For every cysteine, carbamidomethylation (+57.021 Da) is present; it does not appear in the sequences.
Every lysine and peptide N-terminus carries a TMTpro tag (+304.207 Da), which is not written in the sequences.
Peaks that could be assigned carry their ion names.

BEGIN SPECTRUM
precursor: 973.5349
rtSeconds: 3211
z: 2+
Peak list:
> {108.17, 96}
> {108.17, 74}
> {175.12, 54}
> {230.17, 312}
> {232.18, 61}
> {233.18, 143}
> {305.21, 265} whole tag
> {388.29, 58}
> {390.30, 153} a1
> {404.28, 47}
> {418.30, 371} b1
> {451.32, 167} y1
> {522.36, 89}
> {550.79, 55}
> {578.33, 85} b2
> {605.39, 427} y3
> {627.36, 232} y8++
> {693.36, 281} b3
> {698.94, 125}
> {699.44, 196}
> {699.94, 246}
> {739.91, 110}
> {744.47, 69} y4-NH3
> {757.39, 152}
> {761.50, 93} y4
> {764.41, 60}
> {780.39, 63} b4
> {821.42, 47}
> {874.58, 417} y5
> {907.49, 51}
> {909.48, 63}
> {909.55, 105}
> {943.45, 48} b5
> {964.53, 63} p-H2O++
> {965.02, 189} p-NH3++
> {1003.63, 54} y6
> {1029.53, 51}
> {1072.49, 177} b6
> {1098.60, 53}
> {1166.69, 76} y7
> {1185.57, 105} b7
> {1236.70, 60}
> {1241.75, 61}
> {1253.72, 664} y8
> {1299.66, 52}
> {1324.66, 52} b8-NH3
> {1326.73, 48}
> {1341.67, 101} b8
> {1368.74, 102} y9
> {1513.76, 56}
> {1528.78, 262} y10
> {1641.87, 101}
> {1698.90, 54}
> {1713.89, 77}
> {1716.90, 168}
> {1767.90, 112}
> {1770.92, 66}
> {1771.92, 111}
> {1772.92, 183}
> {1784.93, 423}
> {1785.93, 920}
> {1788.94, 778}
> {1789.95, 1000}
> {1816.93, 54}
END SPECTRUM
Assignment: LCDSYEIRPGK (confidence 99%)
PTMs: only the fixed ones
Monoisotopic mass: 1945.0588 Da
Mass error: -1.8 ppm
Backbone bonds with an ion: 9 of 10
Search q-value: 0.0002
Source protein: Heterogeneous nuclear ribonucleoprotein R (HNRNPR, O43390)
Position in protein: 225-235
Protein's organism: Homo sapiens

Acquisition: Recorded for this sample: organism: Homo sapiens; influenza A virus; strain: A549; material: cells; fraction: F14. Digestion protease: trypsin. Fragmentation | HCD.